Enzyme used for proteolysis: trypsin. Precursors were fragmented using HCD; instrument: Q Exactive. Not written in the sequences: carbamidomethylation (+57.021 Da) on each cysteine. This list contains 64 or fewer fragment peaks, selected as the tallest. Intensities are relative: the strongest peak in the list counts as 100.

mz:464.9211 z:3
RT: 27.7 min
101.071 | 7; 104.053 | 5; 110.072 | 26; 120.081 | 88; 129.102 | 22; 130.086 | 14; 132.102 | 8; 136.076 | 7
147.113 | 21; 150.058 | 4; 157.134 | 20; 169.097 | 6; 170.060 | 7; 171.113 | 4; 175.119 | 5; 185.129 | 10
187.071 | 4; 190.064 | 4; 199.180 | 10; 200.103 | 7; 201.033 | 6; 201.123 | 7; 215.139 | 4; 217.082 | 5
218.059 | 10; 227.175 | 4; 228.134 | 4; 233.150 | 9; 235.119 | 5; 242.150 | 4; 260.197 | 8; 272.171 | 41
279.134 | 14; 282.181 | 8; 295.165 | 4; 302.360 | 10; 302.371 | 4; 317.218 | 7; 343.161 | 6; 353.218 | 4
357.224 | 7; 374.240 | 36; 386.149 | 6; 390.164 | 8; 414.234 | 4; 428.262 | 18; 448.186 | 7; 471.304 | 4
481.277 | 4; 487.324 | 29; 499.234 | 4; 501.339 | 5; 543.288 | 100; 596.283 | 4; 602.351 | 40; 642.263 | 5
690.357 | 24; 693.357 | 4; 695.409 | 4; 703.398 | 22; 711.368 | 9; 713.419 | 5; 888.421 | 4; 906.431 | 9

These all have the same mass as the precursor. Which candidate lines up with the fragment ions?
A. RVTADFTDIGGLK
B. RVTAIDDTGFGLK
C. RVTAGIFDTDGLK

RVTADFTDIGGLK (A). How many b and y ions match? 12 for A, 5 for B and 5 for C.

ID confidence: 99%
Peak annotations:
- 147.113: y1
- 260.197: y2
- 317.218: y3
- 374.240: y4
- 487.324: y5
- 602.351: y6
- 703.398: y7
- 357.224: b3
- 428.262: b4
- 543.288: b5
- 690.357: b6
- 906.431: b8
- 129.102: y1-H2O
- 130.086: y1-NH3
- 120.081: b2-NH3^2
- 888.421: b8-H2O
- 171.113: int. IG
- 187.071: int. AD
- 201.123: int. VT
- 217.082: int. TD
- 228.134: int. IGG
- 343.161: int. DIGG